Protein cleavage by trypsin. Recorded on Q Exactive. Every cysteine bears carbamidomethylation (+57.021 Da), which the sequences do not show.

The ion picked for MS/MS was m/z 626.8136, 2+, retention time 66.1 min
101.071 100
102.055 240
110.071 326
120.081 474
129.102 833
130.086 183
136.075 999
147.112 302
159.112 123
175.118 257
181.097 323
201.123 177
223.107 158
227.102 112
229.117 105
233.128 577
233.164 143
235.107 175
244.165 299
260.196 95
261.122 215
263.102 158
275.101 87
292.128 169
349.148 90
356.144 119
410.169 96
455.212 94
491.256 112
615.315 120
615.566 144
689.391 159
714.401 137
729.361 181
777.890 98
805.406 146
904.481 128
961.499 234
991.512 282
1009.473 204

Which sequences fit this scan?
YQGVSLEMTPK (firm, 99%)

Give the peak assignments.
101.07 immonium Q, 102.06 immonium E, 129.10 y1-18, 130.09 y1-17, 136.08 immonium Y, 147.11 y1, 244.17 y2, 275.10 b2-17, 292.13 b2, 349.15 b3, 805.41 y7, 904.48 y8, 961.50 y9, 1009.47 b9

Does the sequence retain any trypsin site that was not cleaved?
There are none.